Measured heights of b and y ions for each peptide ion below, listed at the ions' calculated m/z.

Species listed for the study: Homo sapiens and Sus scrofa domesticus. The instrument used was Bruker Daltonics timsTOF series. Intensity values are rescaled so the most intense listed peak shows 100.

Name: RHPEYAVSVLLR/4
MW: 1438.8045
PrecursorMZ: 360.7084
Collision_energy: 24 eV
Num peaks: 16
260.635 30 b4 2+
288.203 32 y2
294.167 14 b2
342.167 15 b5 2+
377.685 19 b6 2+
401.287 100 y3
470.735 19 b8 2+
500.355 22 y4
520.263 69 b4
520.270 23 b9 2+
587.388 43 y5
683.326 42 b5
686.456 16 y6
754.363 22 b6
853.432 13 b7
940.464 10 b8

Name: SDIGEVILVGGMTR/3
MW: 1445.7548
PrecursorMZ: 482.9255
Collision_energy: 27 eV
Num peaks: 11
373.172 15 b4
464.229 48 y4
502.214 76 b5
521.250 100 y5
601.283 42 b6
620.318 46 y6
714.367 32 b7
733.403 44 y7
827.451 39 b8
846.487 33 y8
945.555 40 y9

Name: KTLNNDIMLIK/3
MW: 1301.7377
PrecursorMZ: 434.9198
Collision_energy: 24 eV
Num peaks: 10
230.150 61 b2
260.197 58 y2
373.281 66 y3
457.277 38 b4
504.321 83 y4
571.320 48 b5
617.405 56 y5
686.347 100 b6
732.432 25 y6
799.431 45 b7

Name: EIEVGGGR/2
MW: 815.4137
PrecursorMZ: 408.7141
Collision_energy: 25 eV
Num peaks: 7
289.162 30 y3
346.183 44 y4
372.177 9 b3
445.252 78 y5
574.294 100 y6
585.288 20 b6
687.378 20 y7

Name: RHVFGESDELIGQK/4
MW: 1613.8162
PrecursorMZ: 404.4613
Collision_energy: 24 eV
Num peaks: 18
294.167 34 b2
299.166 35 b5 2+
332.193 16 y3
363.688 28 b6 2+
393.236 26 b3
445.235 23 y8 2+
445.277 100 y4
464.717 27 b8 2+
529.239 32 b9 2+
540.304 20 b4
558.361 23 y5
597.326 34 b5
726.368 20 b6
802.430 16 y7
813.400 20 b7
928.427 15 b8
1018.505 4 y9
1057.470 20 b9

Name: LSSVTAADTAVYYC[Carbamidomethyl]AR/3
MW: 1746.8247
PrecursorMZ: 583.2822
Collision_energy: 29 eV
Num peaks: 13
406.187 86 y3
488.271 25 b5
559.309 25 b6
569.250 56 y4
630.346 61 b7
732.313 100 y5
745.373 66 b8
831.382 75 y6
846.420 74 b9
1003.467 49 y8
1016.526 62 b11
1118.494 10 y9
1189.531 45 y10

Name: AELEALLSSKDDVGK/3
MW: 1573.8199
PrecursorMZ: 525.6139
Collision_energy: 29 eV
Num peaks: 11
443.214 64 b4
474.753 100 y9 2+
514.251 75 b5
566.814 17 y11 2+
631.335 80 y12 2+
661.352 48 y6
687.877 82 y13 2+
748.384 75 y7
835.416 50 y8
948.500 31 y9
1061.584 63 y10

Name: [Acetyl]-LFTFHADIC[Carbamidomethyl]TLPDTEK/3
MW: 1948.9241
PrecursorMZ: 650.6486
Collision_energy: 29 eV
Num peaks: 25
276.155 40 y2
295.145 6 y5 2+
303.170 42 b2
351.687 35 y6 2+
404.218 41 b3
437.708 62 b7 2+
482.226 33 y8 2+
492.230 22 y4
551.286 26 b4
574.266 50 b9 2+
589.283 100 y5
624.790 55 b10 2+
688.345 17 b5
700.330 45 y12 2+
702.367 23 y6
773.864 28 y13 2+
803.415 25 y7
824.388 34 y14 2+
874.409 6 b7
897.922 51 y15 2+
963.445 40 y8
987.493 27 b8
1076.529 33 y9
1147.524 30 b9
1191.556 26 y10

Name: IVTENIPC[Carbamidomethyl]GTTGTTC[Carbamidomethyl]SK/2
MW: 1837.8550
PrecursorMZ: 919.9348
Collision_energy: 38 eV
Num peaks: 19
394.175 32 y3
443.250 22 b4
495.223 30 y4
557.293 65 b5
596.271 37 y5
653.292 30 y6
670.377 100 b6
754.340 26 y7
767.430 10 b7
855.388 17 y8
912.409 13 y9
927.460 7 b8
984.482 23 b9
1072.440 15 y10
1085.530 8 b10
1169.493 36 y11
1282.577 8 y12
1396.620 17 y13
1626.710 28 y15

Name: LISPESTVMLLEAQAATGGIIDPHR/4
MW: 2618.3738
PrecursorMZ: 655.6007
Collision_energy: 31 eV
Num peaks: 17
262.632 95 y4 2+
409.231 10 y3
518.780 100 y10 2+
524.258 56 y4
554.299 73 y11 2+
618.328 74 y12 2+
750.426 75 y6
774.910 85 y15 2+
807.447 79 y7
827.451 62 b8
864.469 59 y8
965.516 51 y9
1036.553 45 y10
1040.546 60 y20 2+
1071.575 28 b10
1107.591 12 y11
1235.649 35 y12

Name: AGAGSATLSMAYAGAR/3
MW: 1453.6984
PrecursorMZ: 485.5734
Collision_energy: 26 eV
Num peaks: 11
269.143 53 y5 2+
303.178 51 y3
374.215 52 y4
516.241 42 b7
537.278 100 y5
608.315 49 y6
629.325 47 b8
716.357 38 b9
739.356 26 y7
826.388 25 y8
939.472 45 y9